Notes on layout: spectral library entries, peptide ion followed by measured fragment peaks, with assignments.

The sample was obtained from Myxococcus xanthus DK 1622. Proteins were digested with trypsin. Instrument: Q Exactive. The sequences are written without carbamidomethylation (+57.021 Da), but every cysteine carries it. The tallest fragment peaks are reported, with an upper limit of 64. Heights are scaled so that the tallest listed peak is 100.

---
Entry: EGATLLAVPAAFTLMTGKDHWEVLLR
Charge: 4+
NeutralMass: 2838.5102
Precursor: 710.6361
peak_list:
  197.128: 9  # int VP
  199.180: 20  # int LL-CO
  201.123: 7
  212.103: 20
  213.161: 5  # int VL
  215.139: 27  # int TL
  227.176: 19  # int LL
  230.112: 6  # a3
  240.097: 8  # b3-H2O
  240.135: 41  # int PAA
  243.134: 8
  258.109: 18  # b3
  284.197: 9  # int LAV
  298.212: 19  # int LLA
  300.156: 8
  318.182: 8  # y7+++
  323.135: 61
  341.146: 50  # b4-H2O
  359.158: 16  # b4
  359.208: 15
  387.202: 16  # int PAAF
  401.288: 8  # y3
  408.223: 9
  409.209: 7
  418.207: 17
  436.215: 30
  454.230: 36  # b5-H2O
  472.242: 16  # b5
  488.248: 6  # int PAAFT
  500.359: 6  # y4
  565.809: 8
  567.311: 10  # b6-H2O
  574.291: 14
  601.336: 5  # int PAAFTL
  627.339: 7
  629.398: 9  # y5
  631.315: 36
  638.349: 15  # b7-H2O
  656.362: 8  # b7
  663.677: 6
  677.367: 9  # y11++
  695.705: 78  # y18+++
  702.350: 29
  729.072: 6
  737.432: 5  # b8-H2O
  742.885: 25  # y12++
  743.390: 26  # y12++ isotope
  799.425: 21  # y13++
  815.480: 8  # y6
  817.377: 46
  849.951: 29  # y14++
  850.957: 33
  923.490: 38  # y15++
  930.462: 8
  946.500: 25
  952.540: 20  # y7
  959.006: 45  # y16++
  994.524: 25  # y17++
  1001.502: 16
  1043.055: 100  # y18++
  1067.568: 18  # y8
  1252.669: 16  # y10
  1353.735: 15  # y11
  1484.774: 19  # y12
How sure: high